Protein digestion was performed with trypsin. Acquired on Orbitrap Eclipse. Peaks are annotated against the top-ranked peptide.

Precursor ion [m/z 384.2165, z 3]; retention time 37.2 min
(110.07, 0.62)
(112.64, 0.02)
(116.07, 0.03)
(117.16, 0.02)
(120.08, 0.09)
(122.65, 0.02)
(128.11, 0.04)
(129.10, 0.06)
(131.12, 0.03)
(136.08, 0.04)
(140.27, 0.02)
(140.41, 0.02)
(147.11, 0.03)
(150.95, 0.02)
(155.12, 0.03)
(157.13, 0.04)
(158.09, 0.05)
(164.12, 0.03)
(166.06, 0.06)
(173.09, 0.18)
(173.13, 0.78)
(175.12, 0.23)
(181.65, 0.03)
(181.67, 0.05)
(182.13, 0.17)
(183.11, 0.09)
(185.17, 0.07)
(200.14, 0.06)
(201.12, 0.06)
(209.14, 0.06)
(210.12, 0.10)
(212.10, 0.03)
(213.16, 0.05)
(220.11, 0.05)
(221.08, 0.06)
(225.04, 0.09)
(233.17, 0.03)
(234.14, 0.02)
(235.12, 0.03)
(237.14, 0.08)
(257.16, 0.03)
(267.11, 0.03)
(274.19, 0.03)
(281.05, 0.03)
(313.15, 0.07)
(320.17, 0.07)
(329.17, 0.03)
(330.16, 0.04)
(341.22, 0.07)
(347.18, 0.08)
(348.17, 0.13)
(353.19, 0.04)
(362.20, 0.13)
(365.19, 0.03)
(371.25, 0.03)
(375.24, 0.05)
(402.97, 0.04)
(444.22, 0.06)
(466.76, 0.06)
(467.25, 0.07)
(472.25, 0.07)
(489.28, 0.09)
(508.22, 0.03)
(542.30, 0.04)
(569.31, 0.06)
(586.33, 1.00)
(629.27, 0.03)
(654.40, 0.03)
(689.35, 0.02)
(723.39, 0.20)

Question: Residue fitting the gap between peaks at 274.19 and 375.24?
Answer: Gap of 101.05 observed, consistent with residue mass 101.05 for threonine (T).

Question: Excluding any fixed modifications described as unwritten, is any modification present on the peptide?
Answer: The answer is no.

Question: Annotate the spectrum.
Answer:
110.07 H immonium
158.09 y1-17
173.13 a2
175.12 y1
183.11 b2-18
201.12 b2
209.14 internal VH-28
212.10 internal PN
235.12 internal HP
237.14 internal VH
257.16 y2-17
274.19 y2
313.15 internal PNT
341.22 internal LQV
353.19 y6-18(2+)
362.20 y6(2+)
375.24 y3
466.76 y8-18(2+)
467.25 y8-17(2+)
472.25 y4-17
489.28 y4
569.31 y5-17
586.33 y5
723.39 y6

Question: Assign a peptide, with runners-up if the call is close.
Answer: SLQVHPNTVR (prob. 0.99)